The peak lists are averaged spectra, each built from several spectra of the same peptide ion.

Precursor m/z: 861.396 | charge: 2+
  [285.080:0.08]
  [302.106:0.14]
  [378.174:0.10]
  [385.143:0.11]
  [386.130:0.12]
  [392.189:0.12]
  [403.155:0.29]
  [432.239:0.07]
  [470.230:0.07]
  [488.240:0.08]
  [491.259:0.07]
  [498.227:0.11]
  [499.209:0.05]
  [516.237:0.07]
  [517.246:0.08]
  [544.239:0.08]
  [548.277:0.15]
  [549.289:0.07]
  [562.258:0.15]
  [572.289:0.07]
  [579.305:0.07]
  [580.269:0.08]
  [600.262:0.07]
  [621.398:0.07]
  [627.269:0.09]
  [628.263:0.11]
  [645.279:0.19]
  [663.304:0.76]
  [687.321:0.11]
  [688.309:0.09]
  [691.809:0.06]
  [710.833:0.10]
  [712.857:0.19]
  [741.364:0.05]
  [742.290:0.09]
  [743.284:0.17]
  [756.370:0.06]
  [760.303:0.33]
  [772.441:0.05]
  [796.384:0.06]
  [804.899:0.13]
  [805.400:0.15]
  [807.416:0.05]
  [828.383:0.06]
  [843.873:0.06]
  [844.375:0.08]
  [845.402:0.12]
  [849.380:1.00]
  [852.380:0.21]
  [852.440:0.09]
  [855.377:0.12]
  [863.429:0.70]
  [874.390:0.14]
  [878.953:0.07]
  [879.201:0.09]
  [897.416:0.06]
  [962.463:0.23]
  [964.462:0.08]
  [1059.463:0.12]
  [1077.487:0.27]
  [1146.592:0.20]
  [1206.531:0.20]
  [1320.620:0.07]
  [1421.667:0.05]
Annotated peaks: 378.174 is y3+, 491.259 is y4+, 548.277 is y5+, 663.304 is y6+, 849.380 is y7+, 962.463 is y8+, 1077.487 is y9+, 1206.531 is y10+, 710.833 is y12++, 302.106 is b2+, 403.155 is b3+, 516.237 is b4+, 645.279 is b5+, 760.303 is b6+, 1059.463 is b8+, 385.143 is b3-H2O+, 498.227 is b4-H2O+, 627.269 is b5-H2O+, 742.290 is b6-H2O+, 855.377 is b7-H2O+, 488.240 is a4+, 852.380 is prec-H2O++, 544.239 is int(EDIW), 549.289 is y5+ M+1
Rank 1: WDTLEDIWN[Deamidated]GLC[Carbamidomethyl]AK, 0.99
Mods: deamidation on N9 and carbamidomethylation on C12 | Formula: C77H112N18O25S | Bonds covered: 10 of 13

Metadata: The sample derives from Zea mays. How were the ions fragmented? By CID.